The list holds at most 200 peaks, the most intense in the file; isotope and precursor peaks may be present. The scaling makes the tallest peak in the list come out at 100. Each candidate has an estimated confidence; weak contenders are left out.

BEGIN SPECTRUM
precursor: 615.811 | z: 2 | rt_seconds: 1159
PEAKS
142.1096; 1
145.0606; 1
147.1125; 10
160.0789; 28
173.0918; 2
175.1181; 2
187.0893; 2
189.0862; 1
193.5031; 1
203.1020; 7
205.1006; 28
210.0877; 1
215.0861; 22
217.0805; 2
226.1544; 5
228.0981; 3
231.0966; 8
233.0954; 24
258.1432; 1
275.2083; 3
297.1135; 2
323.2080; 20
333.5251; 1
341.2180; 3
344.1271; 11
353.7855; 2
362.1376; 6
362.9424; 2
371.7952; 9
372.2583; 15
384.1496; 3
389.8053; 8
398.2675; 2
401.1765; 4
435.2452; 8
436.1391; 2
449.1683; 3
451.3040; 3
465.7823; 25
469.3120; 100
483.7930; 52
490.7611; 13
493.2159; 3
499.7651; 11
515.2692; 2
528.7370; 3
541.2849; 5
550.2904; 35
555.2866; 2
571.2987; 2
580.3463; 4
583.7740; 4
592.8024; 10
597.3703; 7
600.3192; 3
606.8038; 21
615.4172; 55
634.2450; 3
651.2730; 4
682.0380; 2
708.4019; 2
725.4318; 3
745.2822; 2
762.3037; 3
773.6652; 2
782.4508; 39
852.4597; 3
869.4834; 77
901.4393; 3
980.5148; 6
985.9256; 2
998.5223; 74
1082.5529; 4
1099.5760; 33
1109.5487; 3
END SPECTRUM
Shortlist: {"MTESGQQPPKK": "99%"}
Mods: none
Explained intensity: 71%
Backbone bonds with an ion: 10 of 10
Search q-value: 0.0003
Observed mass: 1229.607 Da
Labelled peaks: 145.0606 internal-SG, 147.1125 y1, 189.0862 internal-ES-CO, 203.1020 internal-TE-CO, 205.1006 a2, 215.0861 b2-H2O, 217.0805 internal-ES, 226.1544 internal-PK, 231.0966 internal-TE, 233.0954 b2, 275.2083 y2, 323.2080 internal-PPK, 344.1271 b3-H2O, 362.1376 b3, 372.2583 y3, 401.1765 internal-SGQQ, 435.2452 y8++, 449.1683 b4, 451.3040 y4-H2O, 469.3120 y4, 490.7611 y9-H2O++, 499.7651 y9++, 541.2849 y10-H2O++, 550.2904 y10++, 580.3463 y5-NH3, 597.3703 y5, 606.8038 precursor-H2O++, 634.2450 b6, 708.4019 y6-NH3, 725.4318 y6, 745.2822 b7-NH3, 762.3037 b7, 782.4508 y7, 852.4597 y8-NH3, 869.4834 y8, 980.5148 y9-H2O, 998.5223 y9, 1082.5529 y10-NH3, 1099.5760 y10

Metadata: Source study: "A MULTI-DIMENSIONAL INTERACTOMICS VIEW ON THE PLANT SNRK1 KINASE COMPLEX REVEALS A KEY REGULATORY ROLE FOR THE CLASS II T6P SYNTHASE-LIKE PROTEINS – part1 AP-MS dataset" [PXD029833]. Organism: Arabidopsis thaliana. The digesting enzyme was trypsin.